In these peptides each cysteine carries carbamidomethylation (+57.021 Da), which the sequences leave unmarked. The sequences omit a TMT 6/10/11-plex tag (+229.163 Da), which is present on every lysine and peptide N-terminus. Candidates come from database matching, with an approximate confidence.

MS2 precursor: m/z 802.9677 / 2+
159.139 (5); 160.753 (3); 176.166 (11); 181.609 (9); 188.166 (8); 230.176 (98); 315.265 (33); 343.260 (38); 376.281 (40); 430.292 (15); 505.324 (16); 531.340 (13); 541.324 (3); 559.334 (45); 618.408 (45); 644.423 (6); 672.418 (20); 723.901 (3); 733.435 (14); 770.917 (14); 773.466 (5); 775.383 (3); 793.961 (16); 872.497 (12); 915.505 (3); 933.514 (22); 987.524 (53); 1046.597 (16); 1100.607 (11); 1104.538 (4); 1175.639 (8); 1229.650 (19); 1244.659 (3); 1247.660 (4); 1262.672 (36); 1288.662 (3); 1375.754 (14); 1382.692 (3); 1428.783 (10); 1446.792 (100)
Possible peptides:
- ISEIEADLEK 99%
Mods: only the fixed ones
Error: +8.3 ppm
Explained intensity: 62%
Cleavages seen: 8 of 9
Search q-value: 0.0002
Protein: UPF0325 protein YaeH (yaeH, P62769)
Position in protein: 115-124
Taxon: Escherichia coli
Order taken from the database: E5-A6
Interpreted peaks: a1 at 315.265, b1 at 343.260, y1 at 376.281, b2 at 430.292, y2 at 505.324, a3 at 531.340, b3-H2O at 541.324, b3 at 559.334, y3 at 618.408, a4 at 644.423, b4 at 672.418, y4 at 733.435, precursor-H2O²⁺ at 793.961, b6 at 872.497, y6-H2O at 915.505, y6 at 933.514, b7 at 987.524, y7 at 1046.597, b8 at 1100.607, y8 at 1175.639, b9 at 1229.650, y9-H2O at 1244.659, y9 at 1262.672

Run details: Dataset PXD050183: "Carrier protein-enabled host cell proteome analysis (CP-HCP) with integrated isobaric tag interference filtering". The material is from Escherichia coli. Conditions of this sample: strain: DH5-alpha; material: cell lysate digest; medium: LB broth. Protease used: trypsin. Fragmentation by HCD; spectra measured on Orbitrap Fusion.